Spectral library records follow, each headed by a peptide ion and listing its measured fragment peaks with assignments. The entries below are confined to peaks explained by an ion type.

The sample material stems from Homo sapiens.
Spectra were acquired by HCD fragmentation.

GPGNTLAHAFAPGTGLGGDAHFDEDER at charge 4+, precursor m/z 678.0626
110.072 (int. 17) (imm. H)
120.081 (int. 10) (imm. F)
127.087 (int. 14) (a2)
155.082 (int. 16) (b2)
175.119 (int. 18) (y1)
209.103 (int. 12) (AH internal)
269.124 (int. 5) (PGN internal)
304.161 (int. 100) (y2)
313.150 (int. 4) (PGTG internal)
509.711 (int. 7) (y8^2+)
548.231 (int. 12) (y4)
558.244 (int. 4) (y16^3+)
558.580 (int. 6) (y16^3+ iso1)
594.297 (int. 5) (b7-NH3)
624.251 (int. 10) (y11^2+)
663.255 (int. 13) (y5)
709.308 (int. 5) (y13^2+)
748.370 (int. 4) (b8)
759.827 (int. 5) (y14^2+)
788.335 (int. 8) (y15^2+)
802.386 (int. 5) (b9-NH3)
810.325 (int. 27) (y6)
819.407 (int. 5) (b9)
828.361 (int. 5) (y16-NH3^2+)
836.860 (int. 19) (y16^2+)
863.389 (int. 5) (y17-H2O^2+)
947.393 (int. 13) (y7)
1018.428 (int. 10) (y8)
1020.487 (int. 6) (b11-NH3)
1037.516 (int. 17) (b11)
1247.498 (int. 9) (y11)
Posterior probability: 99%